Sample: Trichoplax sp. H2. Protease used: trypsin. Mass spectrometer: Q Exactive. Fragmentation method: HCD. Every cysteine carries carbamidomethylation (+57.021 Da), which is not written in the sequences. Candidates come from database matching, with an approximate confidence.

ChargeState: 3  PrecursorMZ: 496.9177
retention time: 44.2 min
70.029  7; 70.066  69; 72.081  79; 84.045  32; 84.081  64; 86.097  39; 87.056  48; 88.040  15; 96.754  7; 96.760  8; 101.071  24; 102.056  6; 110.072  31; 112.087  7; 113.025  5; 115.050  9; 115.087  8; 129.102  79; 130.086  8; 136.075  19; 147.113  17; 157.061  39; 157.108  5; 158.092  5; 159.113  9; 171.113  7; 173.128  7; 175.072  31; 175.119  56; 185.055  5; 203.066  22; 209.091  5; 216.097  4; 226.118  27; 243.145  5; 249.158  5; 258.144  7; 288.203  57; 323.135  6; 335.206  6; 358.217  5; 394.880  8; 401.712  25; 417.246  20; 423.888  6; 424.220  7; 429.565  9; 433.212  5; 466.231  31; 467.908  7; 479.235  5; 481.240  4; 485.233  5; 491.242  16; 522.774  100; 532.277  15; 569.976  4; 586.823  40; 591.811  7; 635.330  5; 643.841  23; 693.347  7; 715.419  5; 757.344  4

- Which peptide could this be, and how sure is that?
  SDNKLENRDELR - confident, 99%

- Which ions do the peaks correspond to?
  175.119: y1, 288.203: y2, 417.246: y3, 532.277: y4, 401.712: y6(2+), 466.231: y7(2+), 522.774: y8(2+), 586.823: y9(2+), 643.841: y10(2+), 429.565: y10(3+), 467.908: y11(3+), 203.066: b2, 479.235: b8(2+), 157.108: y1-18, 158.092: y1-17, 635.330: y10-17(2+), 185.055: b2-18, 175.072: a2, 491.242: p-17(3+), 84.045: immonium E-18, 84.081: immonium K-17, 86.097: immonium L/I, 87.056: immonium N, 88.040: immonium D, 102.056: immonium E, 112.087: immonium R-17